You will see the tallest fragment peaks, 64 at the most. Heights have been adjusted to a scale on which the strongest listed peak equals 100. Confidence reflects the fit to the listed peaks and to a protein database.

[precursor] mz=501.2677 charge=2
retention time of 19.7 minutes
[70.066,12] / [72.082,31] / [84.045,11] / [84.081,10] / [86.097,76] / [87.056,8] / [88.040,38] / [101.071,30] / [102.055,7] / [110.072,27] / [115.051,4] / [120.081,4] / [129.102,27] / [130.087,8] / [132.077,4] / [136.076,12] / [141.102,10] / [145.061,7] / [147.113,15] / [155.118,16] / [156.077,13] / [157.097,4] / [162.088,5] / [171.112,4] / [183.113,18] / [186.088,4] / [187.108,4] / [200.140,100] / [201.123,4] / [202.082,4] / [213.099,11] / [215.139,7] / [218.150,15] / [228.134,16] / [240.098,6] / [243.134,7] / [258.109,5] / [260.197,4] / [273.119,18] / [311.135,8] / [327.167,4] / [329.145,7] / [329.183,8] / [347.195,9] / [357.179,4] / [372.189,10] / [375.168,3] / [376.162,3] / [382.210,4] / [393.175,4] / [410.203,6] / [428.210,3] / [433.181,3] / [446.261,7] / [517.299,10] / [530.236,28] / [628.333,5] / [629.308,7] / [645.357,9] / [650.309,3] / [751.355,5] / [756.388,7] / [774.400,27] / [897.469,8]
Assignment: NIEQAVEAK [very strong, 99%]
PTMs: none | Precursor mass error: +1.9 ppm | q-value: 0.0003 | Observed mass: 1000.521 Da | Order not shown by the fragments: N1-I2
Matched peaks:
[70.066,12] unknown / [72.082,31] immonium V / [84.045,11] immonium E-H2O / [84.081,10] immonium K-NH3 / [86.097,76] immonium L/I / [87.056,8] a_1 / [88.040,38] unknown / [101.071,30] immonium Q / [102.055,7] immonium E / [110.072,27] unknown / [115.051,4] unknown / [120.081,4] unknown / [129.102,27] y_1-H2O / [130.087,8] y_1-NH3 / [132.077,4] unknown / [136.076,12] unknown / [141.102,10] unknown / [145.061,7] unknown / [147.113,15] y_1 / [155.118,16] unknown / [156.077,13] unknown / [157.097,4] unknown / [162.088,5] unknown / [171.112,4] AV internal / [183.113,18] unknown / [186.088,4] unknown / [187.108,4] unknown / [200.140,100] a_2 / [201.123,4] y_2-NH3 / [202.082,4] unknown / [213.099,11] unknown / [215.139,7] IE-CO internal / [218.150,15] y_2 / [228.134,16] b_2 / [240.098,6] EQ-H2O internal / [243.134,7] IE internal / [258.109,5] EQ internal / [260.197,4] unknown / [273.119,18] unknown / [311.135,8] EQA-H2O internal / [327.167,4] unknown / [329.145,7] EQA internal / [329.183,8] a_3 / [347.195,9] y_3 / [357.179,4] b_3 / [372.189,10] unknown / [375.168,3] unknown / [376.162,3] unknown / [382.210,4] unknown / [393.175,4] unknown / [410.203,6] unknown / [428.210,3] unknown / [433.181,3] unknown / [446.261,7] y_4 / [517.299,10] y_5 / [530.236,28] unknown / [628.333,5] y_6-NH3 / [629.308,7] unknown / [645.357,9] y_6 / [650.309,3] unknown / [751.355,5] unknown / [756.388,7] y_7-H2O / [774.400,27] y_7 / [897.469,8] unknown

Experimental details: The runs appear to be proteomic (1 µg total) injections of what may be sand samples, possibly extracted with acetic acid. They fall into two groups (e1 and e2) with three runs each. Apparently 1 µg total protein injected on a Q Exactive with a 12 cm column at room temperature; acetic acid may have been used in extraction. Digestion was done with trypsin. Peptide fragmentation: HCD.